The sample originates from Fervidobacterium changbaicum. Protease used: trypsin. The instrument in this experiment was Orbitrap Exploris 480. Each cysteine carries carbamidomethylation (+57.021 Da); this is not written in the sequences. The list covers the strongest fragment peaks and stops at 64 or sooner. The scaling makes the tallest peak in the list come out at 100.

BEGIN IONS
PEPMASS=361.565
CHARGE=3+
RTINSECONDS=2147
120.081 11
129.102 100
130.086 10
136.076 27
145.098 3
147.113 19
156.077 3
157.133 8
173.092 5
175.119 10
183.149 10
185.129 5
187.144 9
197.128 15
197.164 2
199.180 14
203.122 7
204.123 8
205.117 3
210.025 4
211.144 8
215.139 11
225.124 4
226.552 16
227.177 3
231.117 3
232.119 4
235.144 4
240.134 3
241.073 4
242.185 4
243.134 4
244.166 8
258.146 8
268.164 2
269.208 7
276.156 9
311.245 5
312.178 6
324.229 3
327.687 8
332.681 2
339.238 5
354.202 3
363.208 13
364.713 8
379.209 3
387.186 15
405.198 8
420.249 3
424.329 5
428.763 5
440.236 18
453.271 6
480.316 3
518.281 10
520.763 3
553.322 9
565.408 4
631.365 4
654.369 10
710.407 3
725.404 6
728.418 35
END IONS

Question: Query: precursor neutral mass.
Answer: Using (m/z − 1.00728) × 3, the mass is 1081.673 Da.

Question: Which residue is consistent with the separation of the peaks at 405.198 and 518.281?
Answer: gap=113.083; residue=leucine or isoleucine (L/I); residue mass=113.084

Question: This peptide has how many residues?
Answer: Length: 9 residues.

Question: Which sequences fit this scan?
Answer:
1. LIKPIIEEK 99%

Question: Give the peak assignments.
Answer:
m/z 147.113: y1 +K
m/z 276.156: y2 +E
m/z 405.198: y3 +E
m/z 518.281: y4 +I
m/z 631.365: y5 +I
m/z 728.418: y6 +P
m/z 364.713: y6^2
m/z 428.763: y7^2 +K
m/z 227.177: b2 +LI
m/z 565.408: b5 +KPI
m/z 129.102: y1-H2O
m/z 130.086: y1-NH3
m/z 258.146: y2-H2O
m/z 387.186: y3-H2O
m/z 710.407: y6-H2O
m/z 420.249: y7-NH3^2
m/z 199.180: a2
m/z 324.229: PII internal
m/z 339.238: IKP internal
m/z 453.271: PIIE internal

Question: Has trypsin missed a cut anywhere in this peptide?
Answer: Count: 0.